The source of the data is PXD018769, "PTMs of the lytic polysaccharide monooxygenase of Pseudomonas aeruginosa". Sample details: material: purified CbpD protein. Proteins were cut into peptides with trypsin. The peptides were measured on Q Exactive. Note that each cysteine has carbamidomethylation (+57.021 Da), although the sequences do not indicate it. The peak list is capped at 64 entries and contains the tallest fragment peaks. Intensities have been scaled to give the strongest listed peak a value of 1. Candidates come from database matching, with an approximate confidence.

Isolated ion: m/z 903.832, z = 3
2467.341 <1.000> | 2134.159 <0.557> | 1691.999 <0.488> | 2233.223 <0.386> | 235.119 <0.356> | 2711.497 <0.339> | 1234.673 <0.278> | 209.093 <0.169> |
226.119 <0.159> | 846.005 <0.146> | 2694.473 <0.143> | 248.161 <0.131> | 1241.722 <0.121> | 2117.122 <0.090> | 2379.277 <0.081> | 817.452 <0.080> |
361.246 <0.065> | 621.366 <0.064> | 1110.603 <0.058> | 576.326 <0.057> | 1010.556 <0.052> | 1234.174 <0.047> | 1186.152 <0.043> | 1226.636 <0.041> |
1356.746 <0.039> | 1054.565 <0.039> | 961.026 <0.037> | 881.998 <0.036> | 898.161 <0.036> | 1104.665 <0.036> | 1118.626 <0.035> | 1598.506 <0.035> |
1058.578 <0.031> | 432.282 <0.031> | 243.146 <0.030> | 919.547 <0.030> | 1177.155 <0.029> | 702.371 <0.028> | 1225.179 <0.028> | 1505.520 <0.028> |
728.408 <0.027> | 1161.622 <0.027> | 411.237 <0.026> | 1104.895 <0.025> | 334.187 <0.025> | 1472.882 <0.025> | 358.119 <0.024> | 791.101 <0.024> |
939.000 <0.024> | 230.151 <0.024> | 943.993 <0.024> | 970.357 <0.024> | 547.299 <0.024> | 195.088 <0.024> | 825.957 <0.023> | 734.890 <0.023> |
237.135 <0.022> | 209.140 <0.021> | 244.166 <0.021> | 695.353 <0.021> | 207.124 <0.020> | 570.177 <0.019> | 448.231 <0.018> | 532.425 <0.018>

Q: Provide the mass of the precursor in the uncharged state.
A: Result 2708.474 Da; calc: (m/z − 1.00728) × 3.

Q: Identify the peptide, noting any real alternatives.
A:
1. NKPHVNVGTIGHVDHGKTTLTAALTK [almost certain, 99%]

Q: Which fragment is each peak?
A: int. GH 195.088, int. PH-CO 207.124, int. HV-CO 209.140, b2-NH3+ 226.119, y2-H2O+ 230.151, int. PH 235.119, int. HV 237.135, b2+ 243.146, y2+ 248.161, int. PHV 334.187, y3+ 361.246, y4+ 432.282, int. PHVN 448.231, int. PHVNV 547.299, b5+ 576.326, y12++ 621.366, y14++ 728.408, b14++ 734.890, y17++ 881.998, parent-NH3+++ 898.161, y9+ 919.547, y19++ 961.026, y20++ 1010.556, y21-H2O++ 1058.578, y11+ 1104.665, y24-H2O++ 1225.179, y24++ 1234.174, y12+ 1241.722, y13+ 1356.746, y21-NH3+ 2117.122, y21+ 2134.159, y22+ 2233.223, y24+ 2467.341

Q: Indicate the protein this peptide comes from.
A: Elongation factor Tu (tufA, P09591), residues 9 to 34.

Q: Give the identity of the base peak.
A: That's y24+ at m/z 2467.341, in other words the last 24 residues (PHVNVGTIGHVDHGKTTLTAALTK), charge 1+.